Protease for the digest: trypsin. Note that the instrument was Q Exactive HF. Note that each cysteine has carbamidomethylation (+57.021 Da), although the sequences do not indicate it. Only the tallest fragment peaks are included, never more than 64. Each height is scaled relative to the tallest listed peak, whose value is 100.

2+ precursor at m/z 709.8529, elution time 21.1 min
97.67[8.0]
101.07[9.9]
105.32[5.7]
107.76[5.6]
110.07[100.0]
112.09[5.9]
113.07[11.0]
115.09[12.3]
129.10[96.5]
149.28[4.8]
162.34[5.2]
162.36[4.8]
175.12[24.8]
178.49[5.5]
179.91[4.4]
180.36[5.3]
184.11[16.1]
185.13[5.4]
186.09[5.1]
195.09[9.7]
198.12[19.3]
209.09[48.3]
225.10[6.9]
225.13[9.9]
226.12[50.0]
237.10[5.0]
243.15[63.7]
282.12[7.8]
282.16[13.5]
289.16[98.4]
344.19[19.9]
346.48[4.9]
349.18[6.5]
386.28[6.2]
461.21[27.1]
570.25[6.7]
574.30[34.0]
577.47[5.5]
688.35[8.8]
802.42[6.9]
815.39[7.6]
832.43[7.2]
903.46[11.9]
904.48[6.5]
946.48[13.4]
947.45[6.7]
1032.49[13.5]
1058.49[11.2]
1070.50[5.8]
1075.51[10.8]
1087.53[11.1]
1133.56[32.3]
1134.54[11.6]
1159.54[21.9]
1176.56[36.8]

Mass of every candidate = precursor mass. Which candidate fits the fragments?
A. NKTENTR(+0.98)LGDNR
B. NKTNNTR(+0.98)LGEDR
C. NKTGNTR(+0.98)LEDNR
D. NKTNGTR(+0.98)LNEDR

NKTENTR(+0.98)LGDNR, candidate A.

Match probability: 90%
Identified fragments:
mz,ion
175.12,y_1
289.16,y_2
461.21,y_4
574.30,y_5
832.43,y_7
946.48,y_8
1075.51,y_9
1176.56,y_10
243.15,b_2
344.19,b_3
815.39,y_7-NH3
1058.49,y_9-NH3
1159.54,y_10-NH3
225.13,b_2-H2O
226.12,b_2-NH3
570.25,b_5-NH3
112.09,imm R-NH3